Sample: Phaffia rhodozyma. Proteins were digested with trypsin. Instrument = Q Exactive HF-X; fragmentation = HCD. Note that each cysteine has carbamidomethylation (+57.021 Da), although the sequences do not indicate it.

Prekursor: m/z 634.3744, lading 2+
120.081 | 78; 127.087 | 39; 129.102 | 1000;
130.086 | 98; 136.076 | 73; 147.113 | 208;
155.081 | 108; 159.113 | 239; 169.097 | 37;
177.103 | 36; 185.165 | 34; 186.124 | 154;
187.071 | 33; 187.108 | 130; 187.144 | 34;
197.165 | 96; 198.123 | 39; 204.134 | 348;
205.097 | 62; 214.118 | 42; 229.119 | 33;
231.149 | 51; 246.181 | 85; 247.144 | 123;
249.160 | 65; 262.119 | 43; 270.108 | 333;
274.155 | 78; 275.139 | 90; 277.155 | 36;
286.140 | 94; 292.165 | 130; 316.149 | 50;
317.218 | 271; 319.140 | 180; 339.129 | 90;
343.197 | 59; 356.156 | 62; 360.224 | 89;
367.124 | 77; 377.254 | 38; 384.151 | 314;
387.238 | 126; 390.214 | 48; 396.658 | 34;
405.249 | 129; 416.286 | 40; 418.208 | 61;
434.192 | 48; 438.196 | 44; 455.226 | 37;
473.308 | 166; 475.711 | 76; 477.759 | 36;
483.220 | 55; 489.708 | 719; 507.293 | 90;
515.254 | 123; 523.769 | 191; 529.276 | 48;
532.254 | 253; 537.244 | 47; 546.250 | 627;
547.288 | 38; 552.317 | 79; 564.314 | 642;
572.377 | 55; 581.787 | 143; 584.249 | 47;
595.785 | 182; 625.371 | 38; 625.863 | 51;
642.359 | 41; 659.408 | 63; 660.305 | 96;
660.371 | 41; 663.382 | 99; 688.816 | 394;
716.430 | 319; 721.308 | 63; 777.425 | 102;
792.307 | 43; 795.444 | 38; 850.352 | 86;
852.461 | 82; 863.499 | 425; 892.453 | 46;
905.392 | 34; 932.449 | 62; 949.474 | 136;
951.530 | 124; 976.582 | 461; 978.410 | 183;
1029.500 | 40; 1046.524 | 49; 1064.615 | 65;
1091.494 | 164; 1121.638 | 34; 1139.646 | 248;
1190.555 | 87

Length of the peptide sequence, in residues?
A total of 12 residues.

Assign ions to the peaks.
y1 +K (147.113) | y2 +G (204.134) | y3 +L (317.218) | y4 +V (416.286) | y5 +G (473.308) | y6 +V (572.377) | y7 +S (659.408) | y8 +G (716.430) | y9 +F (863.499) | y10 +L (976.582) | y11 +Y (1139.646) | b2 +KY (292.165) | b3 +L (405.249) | b4 +F (552.317) | b7 +GSV (795.444) | b8 +G (852.461) | b9 +V (951.530) | b10 +L (1064.615) | b11 +G (1121.638) | y1-18 (129.102) | y1-17 (130.086) | y2-18 (186.124) | y2-17 (187.108) | b2-18 (274.155) | b2-17 (275.139) | b3-18 (387.238) | b7-18 (777.425) | a3 (377.254) | parent-18^2+ (625.371) | parent-17^2+ (625.863) | SVGV internal (343.197) | immonium F (120.081) | immonium Y (136.076)

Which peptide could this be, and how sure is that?
KYLFGSVGVLGK
Reliability: very strong, 99%

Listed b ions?
b2, b3, b4, b7, b8, b9, b10 and b11.

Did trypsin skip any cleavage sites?
1, after K1.